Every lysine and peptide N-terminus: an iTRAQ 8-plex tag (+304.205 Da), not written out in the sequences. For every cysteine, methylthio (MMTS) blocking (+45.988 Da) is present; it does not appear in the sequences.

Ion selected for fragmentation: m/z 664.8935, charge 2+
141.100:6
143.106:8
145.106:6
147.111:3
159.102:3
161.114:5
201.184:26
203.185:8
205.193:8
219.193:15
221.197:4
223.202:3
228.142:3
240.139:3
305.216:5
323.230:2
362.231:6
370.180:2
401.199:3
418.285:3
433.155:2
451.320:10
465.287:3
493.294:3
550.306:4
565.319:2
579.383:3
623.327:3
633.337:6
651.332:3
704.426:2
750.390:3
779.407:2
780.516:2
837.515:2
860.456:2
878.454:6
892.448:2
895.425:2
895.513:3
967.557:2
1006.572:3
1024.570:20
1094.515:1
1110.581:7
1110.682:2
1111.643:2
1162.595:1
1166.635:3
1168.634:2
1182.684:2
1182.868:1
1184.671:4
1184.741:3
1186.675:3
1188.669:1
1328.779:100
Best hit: GMGTVQK
Reliability: 90%
Theoretical neutral mass: 1327.7743 Da | Matched intensity: 43% | Source protein: Large ribosomal subunit protein eL21 (RPL21, P46778) | Order not fixed by the main ion series: M2-G3
Ions assigned:
* 305.216 = cleaved tag
* 362.231 = b1
* 451.320 = y1
* 465.287 = a2
* 550.306 = b3
* 579.383 = y2
* 633.337 = b4-H2O
* 651.332 = b4
* 860.456 = b6-H2O
* 878.454 = b6
* 967.557 = y6
* 1328.779 = prec

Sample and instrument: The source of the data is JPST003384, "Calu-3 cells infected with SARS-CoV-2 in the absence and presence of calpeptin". Organism(s): Homo sapiens. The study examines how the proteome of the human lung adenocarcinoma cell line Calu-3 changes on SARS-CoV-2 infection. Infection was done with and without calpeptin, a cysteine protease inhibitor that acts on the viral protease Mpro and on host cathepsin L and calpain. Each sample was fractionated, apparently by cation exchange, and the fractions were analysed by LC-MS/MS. For digestion, trypsin was used. Data were collected on TripleTOF 5600.